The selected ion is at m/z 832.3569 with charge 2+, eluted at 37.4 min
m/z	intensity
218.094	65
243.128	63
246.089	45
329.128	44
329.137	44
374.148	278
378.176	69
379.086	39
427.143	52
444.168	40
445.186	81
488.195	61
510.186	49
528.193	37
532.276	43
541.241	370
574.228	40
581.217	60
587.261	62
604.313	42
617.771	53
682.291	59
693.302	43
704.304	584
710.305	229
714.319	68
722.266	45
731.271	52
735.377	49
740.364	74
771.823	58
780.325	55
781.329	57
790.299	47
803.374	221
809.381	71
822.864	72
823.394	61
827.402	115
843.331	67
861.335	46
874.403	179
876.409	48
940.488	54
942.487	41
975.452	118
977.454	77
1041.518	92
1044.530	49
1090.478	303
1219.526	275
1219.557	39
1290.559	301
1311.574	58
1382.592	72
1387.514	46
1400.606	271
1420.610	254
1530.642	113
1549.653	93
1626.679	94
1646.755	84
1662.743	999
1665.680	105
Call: NMQAEDTAVYYC[+57.0215]AK
Posterior probability: 0.99
Lower-ranked matches: -
Mods: carbamidomethylation on C12 | Theoretical neutral mass: 1662.7018 Da | Mass error: -1.5 ppm | Bond coverage: 11 of 13
Assigned peaks:
218.094	65	a2+
243.128	63	?
246.089	45	b2+
329.128	44	?
329.137	44	?
374.148	278	b3+
378.176	69	y3+
379.086	39	?
427.143	52	?
444.168	40	QAED internal
445.186	81	b4+
488.195	61	?
510.186	49	?
528.193	37	?
532.276	43	?
541.241	370	y4+
574.228	40	b5+
581.217	60	?
587.261	62	?
604.313	42	?
617.771	53	?
682.291	59	?
693.302	43	?
704.304	584	y5+
710.305	229	?
714.319	68	?
722.266	45	?
731.271	52	?
735.377	49	?
740.364	74	?
771.823	58	?
780.325	55	?
781.329	57	?
790.299	47	b7+
803.374	221	y6+
809.381	71	?
822.864	72	?
823.394	61	?
827.402	115	?
843.331	67	b8-H2O+
861.335	46	b8+
874.403	179	y7+
876.409	48	?
940.488	54	?
942.487	41	?
975.452	118	y8+
977.454	77	?
1041.518	92	?
1044.530	49	?
1090.478	303	y9+
1219.526	275	y10+
1219.557	39	?
1290.559	301	y11+
1311.574	58	?
1382.592	72	?
1387.514	46	?
1400.606	271	y12-H2O+
1420.610	254	?
1530.642	113	?
1549.653	93	y13+
1626.679	94	?
1646.755	84	?
1662.743	999	?
1665.680	105	?

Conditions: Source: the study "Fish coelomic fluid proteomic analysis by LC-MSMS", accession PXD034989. The peptides come from proteins digested with trypsin. Instrument: timsTOF Pro.